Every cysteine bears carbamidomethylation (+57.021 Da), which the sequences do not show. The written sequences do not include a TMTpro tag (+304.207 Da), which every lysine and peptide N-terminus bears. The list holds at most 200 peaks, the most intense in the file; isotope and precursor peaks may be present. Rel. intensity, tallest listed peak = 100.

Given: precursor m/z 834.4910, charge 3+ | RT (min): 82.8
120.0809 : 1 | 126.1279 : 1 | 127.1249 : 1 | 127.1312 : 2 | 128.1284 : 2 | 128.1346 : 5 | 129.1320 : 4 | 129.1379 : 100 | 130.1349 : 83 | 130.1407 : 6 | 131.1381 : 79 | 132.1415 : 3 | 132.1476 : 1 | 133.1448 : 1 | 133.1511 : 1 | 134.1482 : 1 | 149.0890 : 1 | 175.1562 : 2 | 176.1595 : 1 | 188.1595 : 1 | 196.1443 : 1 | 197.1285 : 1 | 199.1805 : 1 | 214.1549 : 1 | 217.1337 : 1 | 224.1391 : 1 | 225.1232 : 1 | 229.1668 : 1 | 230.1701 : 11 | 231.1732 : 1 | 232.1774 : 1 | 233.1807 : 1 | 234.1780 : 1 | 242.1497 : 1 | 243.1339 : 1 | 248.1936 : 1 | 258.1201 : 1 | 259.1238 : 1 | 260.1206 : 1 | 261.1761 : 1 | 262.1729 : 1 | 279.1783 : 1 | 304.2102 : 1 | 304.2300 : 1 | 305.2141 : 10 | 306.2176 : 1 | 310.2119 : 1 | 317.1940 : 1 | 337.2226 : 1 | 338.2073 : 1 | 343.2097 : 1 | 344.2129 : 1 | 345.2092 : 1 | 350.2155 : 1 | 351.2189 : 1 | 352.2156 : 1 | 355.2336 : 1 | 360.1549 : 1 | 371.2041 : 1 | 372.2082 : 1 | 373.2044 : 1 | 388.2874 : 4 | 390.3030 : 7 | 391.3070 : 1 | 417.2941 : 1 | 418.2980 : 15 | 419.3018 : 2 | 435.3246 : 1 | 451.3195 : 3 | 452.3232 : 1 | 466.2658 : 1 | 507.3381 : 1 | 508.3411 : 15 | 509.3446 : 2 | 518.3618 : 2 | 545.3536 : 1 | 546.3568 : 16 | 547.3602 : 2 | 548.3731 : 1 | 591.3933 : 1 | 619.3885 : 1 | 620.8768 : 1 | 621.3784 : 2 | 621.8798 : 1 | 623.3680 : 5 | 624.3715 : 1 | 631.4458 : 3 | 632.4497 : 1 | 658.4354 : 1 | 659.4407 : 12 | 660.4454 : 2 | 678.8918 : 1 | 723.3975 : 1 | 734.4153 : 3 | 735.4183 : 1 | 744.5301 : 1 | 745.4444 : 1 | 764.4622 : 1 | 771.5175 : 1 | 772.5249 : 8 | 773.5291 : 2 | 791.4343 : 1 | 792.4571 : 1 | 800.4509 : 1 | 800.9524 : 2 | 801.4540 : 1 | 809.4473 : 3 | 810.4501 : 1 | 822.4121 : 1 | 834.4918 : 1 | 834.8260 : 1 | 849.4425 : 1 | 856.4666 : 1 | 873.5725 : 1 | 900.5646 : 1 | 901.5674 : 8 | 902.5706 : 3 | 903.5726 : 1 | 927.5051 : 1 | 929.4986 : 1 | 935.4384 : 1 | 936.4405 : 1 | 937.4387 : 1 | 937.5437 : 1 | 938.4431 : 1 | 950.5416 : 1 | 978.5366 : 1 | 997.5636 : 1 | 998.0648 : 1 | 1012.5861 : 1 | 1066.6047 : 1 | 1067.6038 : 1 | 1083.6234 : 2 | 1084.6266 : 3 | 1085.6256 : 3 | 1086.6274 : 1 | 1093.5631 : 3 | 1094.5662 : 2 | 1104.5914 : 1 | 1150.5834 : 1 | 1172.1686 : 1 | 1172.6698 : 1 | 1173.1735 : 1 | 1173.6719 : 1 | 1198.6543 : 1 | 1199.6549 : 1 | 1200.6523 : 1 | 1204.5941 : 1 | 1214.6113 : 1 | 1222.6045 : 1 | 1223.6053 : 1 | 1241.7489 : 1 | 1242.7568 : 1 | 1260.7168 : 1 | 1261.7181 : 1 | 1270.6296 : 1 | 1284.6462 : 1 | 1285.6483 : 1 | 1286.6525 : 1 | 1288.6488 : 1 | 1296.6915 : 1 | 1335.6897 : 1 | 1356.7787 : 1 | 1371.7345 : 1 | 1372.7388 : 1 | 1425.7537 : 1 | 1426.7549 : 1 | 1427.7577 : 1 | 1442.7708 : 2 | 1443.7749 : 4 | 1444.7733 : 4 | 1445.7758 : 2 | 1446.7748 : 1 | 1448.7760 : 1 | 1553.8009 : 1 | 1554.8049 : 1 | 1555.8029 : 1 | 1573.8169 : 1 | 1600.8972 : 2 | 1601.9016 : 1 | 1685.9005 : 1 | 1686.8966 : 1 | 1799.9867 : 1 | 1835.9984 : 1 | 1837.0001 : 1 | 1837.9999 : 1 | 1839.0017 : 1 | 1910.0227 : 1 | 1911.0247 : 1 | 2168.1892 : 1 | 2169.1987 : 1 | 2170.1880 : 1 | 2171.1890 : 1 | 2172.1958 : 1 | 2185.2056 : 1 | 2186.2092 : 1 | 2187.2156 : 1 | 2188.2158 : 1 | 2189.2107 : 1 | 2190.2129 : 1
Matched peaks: [(451.3195, "y1 +K"), (508.3411, "y2 +G"), (623.3680, "y3 +D"), (809.4473, "y4 +W"), (1241.7489, "y5 +K"), (621.3784, "y5^2"), (1356.7787, "y6 +D"), (678.8918, "y6^2"), (1600.8972, "y8 +PF"), (800.9524, "y8^2"), (418.2980, "b1 +L"), (546.3568, "b2 +Q"), (659.4407, "b3 +L"), (772.5249, "b4 +L"), (901.5674, "b5 +E"), (1260.7168, "b8 +PFD"), (997.5636, "b11^2 +KWD"), (791.4343, "y4-H2O"), (856.4666, "y9-H2O^2"), (390.3030, "a1"), (518.3618, "a2"), (631.4458, "a3"), (744.5301, "a4"), (873.5725, "a5"), (834.4918, "parent^3"), (214.1549, "internal QL-CO"), (225.1232, "internal LE-H2O"), (242.1497, "internal QL"), (243.1339, "internal LE"), (355.2336, "internal QLL"), (360.1549, "internal PFD"), (591.3933, "internal KW-CO"), (619.3885, "internal KW"), (734.4153, "internal DKW"), (792.4571, "internal PFDK"), (849.4425, "internal DKWD"), (978.5366, "internal PFDKW"), (1093.5631, "internal PFDKWD"), (120.0809, "immonium F"), (305.2141, "cleaved tag"), (126.1279, "reporter"), (127.1249, "reporter"), (127.1312, "reporter"), (128.1284, "reporter"), (128.1346, "reporter"), (129.1320, "reporter"), (129.1379, "reporter"), (130.1349, "reporter"), (130.1407, "reporter"), (131.1381, "reporter"), (132.1415, "reporter"), (132.1476, "reporter"), (133.1448, "reporter"), (133.1511, "reporter"), (134.1482, "reporter"), (306.2176, "cleaved tag M+1"), (391.3070, "a1 M+1"), (419.3018, "b1 M+1"), (452.3232, "y1 M+1"), (509.3446, "y2 M+1"), (547.3602, "b2 M+1"), (621.8798, "y5^2 M+1"), (624.3715, "y3 M+1"), (632.4497, "a3 M+1"), (660.4454, "b3 M+1"), (735.4183, "internal DKW M+1"), (773.5291, "b4 M+1"), (801.4540, "y8^2 M+1"), (810.4501, "y4 M+1"), (834.8260, "parent^3 M+1"), (902.5706, "b5 M+1"), (903.5726, "b5 M+2"), (998.0648, "b11^2 M+1"), (1094.5662, "internal PFDKWD M+1"), (1242.7568, "y5 M+1"), (1261.7181, "b8 M+1"), (1601.9016, "y8 M+1")]
Candidate peptides:
1. LQLLEPFDKWDGK (very strong)
Chemical formula: C99[13C]21H188N20[15N]6O30
Calculated mass: 2500.4511 Da
Precursor error: +0.0 ppm
Explained intensity: 82%
Bonds covered: 11 of 12
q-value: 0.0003
Protein match: Aconitate hydratase, mitochondrial (Aco2, Q9ER34)
Neutral mass: 2500.451 Da
Residues the ladder does not order: P6-F7

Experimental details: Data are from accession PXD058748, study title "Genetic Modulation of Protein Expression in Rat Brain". The sample was obtained from Rattus norvegicus. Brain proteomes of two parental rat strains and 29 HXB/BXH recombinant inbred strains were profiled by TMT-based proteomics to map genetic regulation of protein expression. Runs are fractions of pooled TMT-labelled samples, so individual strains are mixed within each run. Sample conditions: material: whole brain. The protease used was trypsin. For these measurements the instrument was Orbitrap Fusion and fragmentation was done by HCD.